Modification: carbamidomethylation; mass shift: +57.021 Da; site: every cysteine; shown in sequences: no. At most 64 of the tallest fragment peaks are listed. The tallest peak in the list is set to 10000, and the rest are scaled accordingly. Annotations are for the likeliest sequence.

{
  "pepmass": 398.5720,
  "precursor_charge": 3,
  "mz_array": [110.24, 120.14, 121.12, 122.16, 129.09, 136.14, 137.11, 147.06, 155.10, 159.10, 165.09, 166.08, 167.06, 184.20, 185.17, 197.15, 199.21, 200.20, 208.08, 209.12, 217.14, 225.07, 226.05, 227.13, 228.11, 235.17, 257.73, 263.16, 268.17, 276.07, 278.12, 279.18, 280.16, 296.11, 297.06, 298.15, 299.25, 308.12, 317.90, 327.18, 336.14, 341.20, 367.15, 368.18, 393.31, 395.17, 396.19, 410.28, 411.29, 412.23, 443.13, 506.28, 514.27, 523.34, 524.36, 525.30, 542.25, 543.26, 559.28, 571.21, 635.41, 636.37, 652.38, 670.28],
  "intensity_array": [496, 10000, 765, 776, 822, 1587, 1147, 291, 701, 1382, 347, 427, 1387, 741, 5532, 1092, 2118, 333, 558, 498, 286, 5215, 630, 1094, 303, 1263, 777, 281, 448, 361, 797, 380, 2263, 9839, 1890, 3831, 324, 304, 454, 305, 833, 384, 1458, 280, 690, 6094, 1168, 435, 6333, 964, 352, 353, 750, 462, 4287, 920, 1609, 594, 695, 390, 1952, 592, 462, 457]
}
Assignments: [(185.17, "y1 +R(+10.01)"), (298.15, "y2 +L"), (411.29, "y3 +I"), (524.36, "y4 +I"), (652.38, "y5 +Q"), (225.07, "b2 +SH"), (296.11, "b3 +A"), (395.17, "b4 +V"), (542.25, "b5 +F"), (670.28, "b6 +Q"), (336.14, "b6²⁺"), (167.06, "y1-H2O"), (280.16, "y2-H2O"), (635.41, "y5-NH3"), (278.12, "b3-H2O"), (268.17, "a3"), (367.15, "a4"), (120.14, "imm F"), (396.19, "b4 iso1"), (412.23, "y3 iso1"), (525.30, "y4 iso1"), (543.26, "b5 iso1"), (636.37, "y5-NH3 iso1")]
Ranked matches:
1. SHAVFQIILR(+10.01), probability 99%
Modifications: a heavy SILAC label on R10
Calculated mass: 1192.6956 Da
Error: -1.2 ppm
Intensity explained: 71%
Protein: Kinesin-like protein KIF2A (KIF2A, O00139)
Location: 435-444
Species: Homo sapiens
Measured neutral mass: 1192.694 Da
Order not fixed by the main ion series: S1-H2

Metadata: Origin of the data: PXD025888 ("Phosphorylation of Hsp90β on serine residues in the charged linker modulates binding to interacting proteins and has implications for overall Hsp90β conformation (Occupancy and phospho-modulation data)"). Sample species: Homo sapiens. The measurements were made on Orbitrap Fusion. Fragment m/z values are accurate only to about 0.5.